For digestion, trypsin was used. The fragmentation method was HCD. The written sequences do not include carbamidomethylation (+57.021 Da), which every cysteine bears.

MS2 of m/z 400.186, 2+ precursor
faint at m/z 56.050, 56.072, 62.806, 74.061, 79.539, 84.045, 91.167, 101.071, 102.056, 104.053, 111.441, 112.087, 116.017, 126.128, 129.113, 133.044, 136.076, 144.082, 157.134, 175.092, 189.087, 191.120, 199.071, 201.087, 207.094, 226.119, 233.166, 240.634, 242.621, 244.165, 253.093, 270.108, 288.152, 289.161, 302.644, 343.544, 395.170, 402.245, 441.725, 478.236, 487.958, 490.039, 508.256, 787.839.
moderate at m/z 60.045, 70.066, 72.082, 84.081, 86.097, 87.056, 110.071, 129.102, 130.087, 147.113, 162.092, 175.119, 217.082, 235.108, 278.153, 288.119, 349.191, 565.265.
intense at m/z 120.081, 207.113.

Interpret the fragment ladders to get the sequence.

The 2+ precursor ion, m/z 400.186, has neutral mass 798.357 Da.

For the y series, read from the C-terminus and start from water plus a proton (19.018):
y1 147.113: +128.095 = K
y2 278.153: +131.040 = M
y3 349.191: +71.038 = A
y4 478.236: +129.045 = E
y5 565.265: +87.029 = S
From the end of the y ladder to the whole peptide (MH+): 234.10 = tentatively A + Y, or F + S, or H + P, order unknown

Reading, N- to C-terminus: (234.10 Da)SEAMK (unresolved stretches are given as masses).

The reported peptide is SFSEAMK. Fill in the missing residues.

SF weighs 234.100, for the gap of 234.10.
The whole peptide comes to 798.358 Da, against 798.357 measured.

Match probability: 99%
Assignments: a1 (60.045); imm. E-H2O (84.045); imm. K-NH3 (84.081); imm. E (102.056); imm. M (104.053); imm. F (120.081); y1-H2O (129.102); y1-NH3 (130.087); y1 (147.113); SE-CO internal (189.087); SE-H2O internal (199.071); EA internal (201.087); a2 (207.113); SE internal (217.082); b2 (235.108); SEA-H2O internal (270.108); y2 (278.153); SEA internal (288.119); y3 (349.191); y4 (478.236); y5 (565.265)